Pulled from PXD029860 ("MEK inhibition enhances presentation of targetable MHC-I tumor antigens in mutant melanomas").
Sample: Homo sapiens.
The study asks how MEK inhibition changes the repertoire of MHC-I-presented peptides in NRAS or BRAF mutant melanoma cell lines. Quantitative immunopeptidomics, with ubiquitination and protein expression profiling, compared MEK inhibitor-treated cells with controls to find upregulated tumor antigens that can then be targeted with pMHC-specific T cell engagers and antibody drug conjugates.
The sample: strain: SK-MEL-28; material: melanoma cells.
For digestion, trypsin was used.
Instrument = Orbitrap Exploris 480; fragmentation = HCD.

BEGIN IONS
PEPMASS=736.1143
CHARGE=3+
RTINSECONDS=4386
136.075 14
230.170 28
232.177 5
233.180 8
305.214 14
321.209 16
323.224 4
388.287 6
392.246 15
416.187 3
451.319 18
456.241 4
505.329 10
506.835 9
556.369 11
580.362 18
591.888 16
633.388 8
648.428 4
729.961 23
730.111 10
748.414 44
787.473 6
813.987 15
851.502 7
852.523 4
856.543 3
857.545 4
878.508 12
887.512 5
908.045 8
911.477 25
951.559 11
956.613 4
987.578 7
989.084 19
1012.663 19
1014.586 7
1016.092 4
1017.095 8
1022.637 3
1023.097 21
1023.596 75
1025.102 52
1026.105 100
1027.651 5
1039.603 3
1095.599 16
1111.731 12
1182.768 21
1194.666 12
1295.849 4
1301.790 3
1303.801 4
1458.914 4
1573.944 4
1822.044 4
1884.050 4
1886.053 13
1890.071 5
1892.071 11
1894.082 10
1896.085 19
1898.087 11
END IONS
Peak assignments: 451.32 (y1 +K[TMTpro]), 580.36 (y2 +E), 1012.66 (y3 +K[TMTpro]), 506.84 (y3^2), 1111.73 (y4 +V), 556.37 (y4^2), 1182.77 (y5 +A), 591.89 (y5^2), 1295.85 (y6 +I), 648.43 (y6^2), 1458.91 (y7 +Y), 729.96 (y7^2), 1573.94 (y8 +D), 787.47 (y8^2), 851.50 (y9^2 +Q), 908.05 (y10^2 +L), 392.25 (b1 +[TMTpro]-S), 505.33 (b2 +L), 633.39 (b3 +Q), 748.41 (b4 +D), 911.48 (b5 +Y), 1095.60 (b7 +IA), 1194.67 (b8 +V), 813.99 (b9^2 +K[TMTpro]), 878.51 (b10^2 +E), 730.11 (precursor-18^3), 136.08 (Imm-Y), 305.21 (cleaved tag)
Peptide: [TMTpro]-SLQDYIAVK[TMTpro]EK[TMTpro] (99%)
Elemental formula: C82[13C]21H171N17[15N]6O28
Error: +0.9 ppm
Bond coverage: 10 of 10
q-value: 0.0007
From protein: Small ribosomal subunit protein uS7 (RPS5, P46782)
Position in protein: 34-44
Organism: Homo sapiens
Measured neutral mass: 2205.321 Da
Termini: one end was not made by the enzyme
Order taken from the database: none